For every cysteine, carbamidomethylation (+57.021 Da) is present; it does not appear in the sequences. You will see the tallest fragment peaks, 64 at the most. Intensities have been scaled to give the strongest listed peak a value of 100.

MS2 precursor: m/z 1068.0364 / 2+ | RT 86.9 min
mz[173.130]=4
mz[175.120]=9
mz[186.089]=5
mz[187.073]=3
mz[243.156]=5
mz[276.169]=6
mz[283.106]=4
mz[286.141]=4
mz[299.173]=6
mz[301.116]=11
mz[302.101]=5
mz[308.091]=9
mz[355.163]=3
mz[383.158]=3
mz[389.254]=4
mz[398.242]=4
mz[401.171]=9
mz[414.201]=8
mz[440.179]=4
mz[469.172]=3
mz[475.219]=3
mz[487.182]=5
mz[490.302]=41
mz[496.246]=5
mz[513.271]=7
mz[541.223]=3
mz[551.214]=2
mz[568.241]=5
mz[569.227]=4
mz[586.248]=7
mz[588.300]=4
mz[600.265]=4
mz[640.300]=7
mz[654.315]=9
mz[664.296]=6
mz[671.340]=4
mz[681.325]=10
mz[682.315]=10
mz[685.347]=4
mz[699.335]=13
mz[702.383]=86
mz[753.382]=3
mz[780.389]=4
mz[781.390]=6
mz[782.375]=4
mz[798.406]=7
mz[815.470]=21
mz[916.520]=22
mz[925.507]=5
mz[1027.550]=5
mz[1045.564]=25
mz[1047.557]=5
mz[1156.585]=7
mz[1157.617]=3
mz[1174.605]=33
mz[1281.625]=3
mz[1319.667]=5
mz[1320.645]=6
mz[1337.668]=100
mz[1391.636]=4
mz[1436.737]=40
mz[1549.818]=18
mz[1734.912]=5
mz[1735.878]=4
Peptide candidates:
  VGEDGQLVYEETLPDTITR | confident, 99%
Formula: C92H147N23O35
Mass error: +7.1 ppm
Intensity explained: 82%
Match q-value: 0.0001
Source protein: Putative alpha-macroglobulin (A0A4D5RM39)
Taxon: Ixodes scapularis
Order not shown by the fragments: V1-E3, G5-Q6, P14-D15
Assigned peaks: 175.120 y1 +R | 276.169 y2 +T | 389.254 y3 +I | 490.302 y4 +T | 702.383 y6 +PD | 815.470 y7 +L | 916.520 y8 +T | 1045.564 y9 +E | 1174.605 y10 +E | 1337.668 y11 +Y | 1436.737 y12 +V | 1549.818 y13 +L | 1734.912 y15 +GQ | 286.141 b3 +VGE | 401.171 b4 +D | 586.248 b6 +GQ | 699.335 b7 +L | 798.406 b8 +V | 588.300 y5-NH3 | 1027.550 y9-H2O | 1156.585 y10-H2O | 1319.667 y11-H2O | 1320.645 y11-NH3 | 383.158 b4-H2O | 440.179 b5-H2O | 568.241 b6-H2O | 569.227 b6-NH3 | 681.325 b7-H2O | 682.315 b7-NH3 | 780.389 b8-H2O | 671.340 a7 | 186.089 int. GQ | 187.073 int. GE | 299.173 int. GQL | 301.116 int. DGQ | 302.101 int. GED | 398.242 int. GQLV | 414.201 int. DGQL

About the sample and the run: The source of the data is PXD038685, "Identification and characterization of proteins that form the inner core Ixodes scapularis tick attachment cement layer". Species in the dataset: Ixodes scapularis and Oryctolagus cuniculus. Sample conditions: extract: urea protein extract, trypsin digest. The sample was digested using trypsin. Acquisition was done on Q Exactive HF.